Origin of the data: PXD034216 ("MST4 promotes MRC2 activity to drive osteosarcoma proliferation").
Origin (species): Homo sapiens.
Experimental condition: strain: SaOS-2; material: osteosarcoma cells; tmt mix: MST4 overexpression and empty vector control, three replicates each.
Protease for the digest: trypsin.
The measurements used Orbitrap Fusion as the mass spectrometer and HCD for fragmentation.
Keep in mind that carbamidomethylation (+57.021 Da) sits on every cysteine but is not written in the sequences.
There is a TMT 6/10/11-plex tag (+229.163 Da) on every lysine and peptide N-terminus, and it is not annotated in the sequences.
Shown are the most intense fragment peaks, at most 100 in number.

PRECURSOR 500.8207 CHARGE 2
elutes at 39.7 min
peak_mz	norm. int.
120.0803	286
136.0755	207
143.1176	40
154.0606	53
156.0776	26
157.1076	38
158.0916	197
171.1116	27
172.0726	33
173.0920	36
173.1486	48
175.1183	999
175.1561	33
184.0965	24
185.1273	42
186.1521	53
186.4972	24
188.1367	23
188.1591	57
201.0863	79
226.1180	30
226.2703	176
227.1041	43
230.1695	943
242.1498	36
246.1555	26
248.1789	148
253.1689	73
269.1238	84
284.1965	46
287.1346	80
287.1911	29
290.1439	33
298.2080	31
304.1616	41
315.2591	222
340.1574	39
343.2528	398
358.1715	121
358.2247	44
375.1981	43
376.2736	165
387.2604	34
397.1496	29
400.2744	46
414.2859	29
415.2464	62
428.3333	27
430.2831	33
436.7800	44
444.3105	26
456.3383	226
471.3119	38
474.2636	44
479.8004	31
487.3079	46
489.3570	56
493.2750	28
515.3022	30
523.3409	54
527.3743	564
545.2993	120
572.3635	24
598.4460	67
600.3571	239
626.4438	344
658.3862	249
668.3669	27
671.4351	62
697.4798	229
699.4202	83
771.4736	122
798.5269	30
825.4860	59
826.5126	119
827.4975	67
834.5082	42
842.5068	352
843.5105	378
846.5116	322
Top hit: LLAVAER, firm
Modifications: only the fixed ones
Molecular formula: C42[13C]4H82N11[15N]O12
Precursor mass error: -1.1 ppm
Matched intensity: 56%
Bonds covered: 6 of 6
Precursor neutral mass: 999.627 Da
Order taken from the database: none
Peak identities:
int AV-CO	143.1176
y1-H2O+	157.1076
y1-NH3+	158.0916
int AV	171.1116
int AE-CO	173.0920
y1+	175.1183
int LA	185.1273
int AE	201.0863
tag ion	230.1695
int AVA	242.1498
int LAV	284.1965
y2-NH3+	287.1346
y2+	304.1616
a1+	315.2591
b1+	343.2528
y3-NH3+	358.1715
y3+	375.1981
b2+	456.3383
y4+	474.2636
b3+	527.3743
y5+	545.2993
a4+	598.4460
b4+	626.4438
y6+	658.3862
b5+	697.4798
a6+	798.5269
b6+	826.5126